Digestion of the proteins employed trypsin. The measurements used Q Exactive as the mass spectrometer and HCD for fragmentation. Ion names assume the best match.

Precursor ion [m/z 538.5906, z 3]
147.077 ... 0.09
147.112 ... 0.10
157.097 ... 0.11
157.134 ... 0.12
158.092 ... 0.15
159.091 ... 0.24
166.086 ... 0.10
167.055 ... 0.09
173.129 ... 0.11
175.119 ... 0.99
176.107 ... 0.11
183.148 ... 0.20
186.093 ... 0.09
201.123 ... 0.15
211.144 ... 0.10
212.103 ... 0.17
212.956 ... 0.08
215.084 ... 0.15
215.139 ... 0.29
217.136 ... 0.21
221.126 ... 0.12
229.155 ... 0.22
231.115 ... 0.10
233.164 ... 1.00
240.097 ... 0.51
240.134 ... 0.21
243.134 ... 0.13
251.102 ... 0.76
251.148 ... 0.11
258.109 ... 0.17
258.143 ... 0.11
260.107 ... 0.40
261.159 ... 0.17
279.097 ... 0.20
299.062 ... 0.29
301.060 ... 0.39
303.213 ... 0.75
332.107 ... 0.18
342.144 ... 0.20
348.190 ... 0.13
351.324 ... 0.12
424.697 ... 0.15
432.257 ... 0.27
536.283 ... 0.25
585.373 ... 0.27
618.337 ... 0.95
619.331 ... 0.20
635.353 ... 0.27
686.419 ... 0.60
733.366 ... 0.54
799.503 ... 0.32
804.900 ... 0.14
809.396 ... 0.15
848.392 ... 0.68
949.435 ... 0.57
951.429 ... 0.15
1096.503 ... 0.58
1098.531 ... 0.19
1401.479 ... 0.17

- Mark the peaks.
  175.119 is y1, 303.213 is y2, 432.257 is y3, 618.337 is y4, 733.366 is y5, 848.392 is y6, 424.697 is y6^2+, 949.435 is y7, 1096.503 is y8, 261.159 is b2, 158.092 is y1-17, 233.164 is a2, 215.139 is int. LE-28, 240.097 is int. EQ-18, 240.134 is int. EK-18, 243.134 is int. LE, 258.109 is int. EQ, 258.143 is int. EK, 332.107 is int. TDD, 159.091 is immonium W

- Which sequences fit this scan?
  FLEQFTDDWEKR, probability 99%

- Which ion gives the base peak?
  mz=233.164; ion=a2; description=the first 2 residues (FL), charge 1+, minus CO